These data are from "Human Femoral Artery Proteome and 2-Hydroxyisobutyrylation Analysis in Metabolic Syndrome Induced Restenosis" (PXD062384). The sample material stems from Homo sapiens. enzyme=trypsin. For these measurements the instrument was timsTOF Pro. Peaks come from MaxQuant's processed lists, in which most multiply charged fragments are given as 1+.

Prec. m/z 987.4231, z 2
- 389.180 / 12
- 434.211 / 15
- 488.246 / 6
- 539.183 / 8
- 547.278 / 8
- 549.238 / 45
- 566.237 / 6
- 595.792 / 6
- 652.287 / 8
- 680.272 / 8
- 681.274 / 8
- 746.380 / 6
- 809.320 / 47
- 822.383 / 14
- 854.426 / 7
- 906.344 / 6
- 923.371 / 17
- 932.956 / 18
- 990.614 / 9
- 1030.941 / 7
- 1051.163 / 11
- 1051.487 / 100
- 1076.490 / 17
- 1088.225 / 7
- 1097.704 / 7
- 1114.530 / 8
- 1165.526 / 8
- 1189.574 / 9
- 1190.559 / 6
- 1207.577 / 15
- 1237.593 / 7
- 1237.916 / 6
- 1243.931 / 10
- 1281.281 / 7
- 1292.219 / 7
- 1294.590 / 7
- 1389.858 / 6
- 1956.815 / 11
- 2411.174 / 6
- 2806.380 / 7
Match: [Delta:H(2)C(2)]-MLYDMENPPADEYFGR, probability 0.40
Peaks accounted for:
434.21	b(3)
539.18	int(YDME)
549.24	b(4)
652.29	a(5)
680.27	b(5)
809.32	b(6)
906.34	b(7)-17
923.37	b(7)
1051.49	y(9)
1165.53	y(10)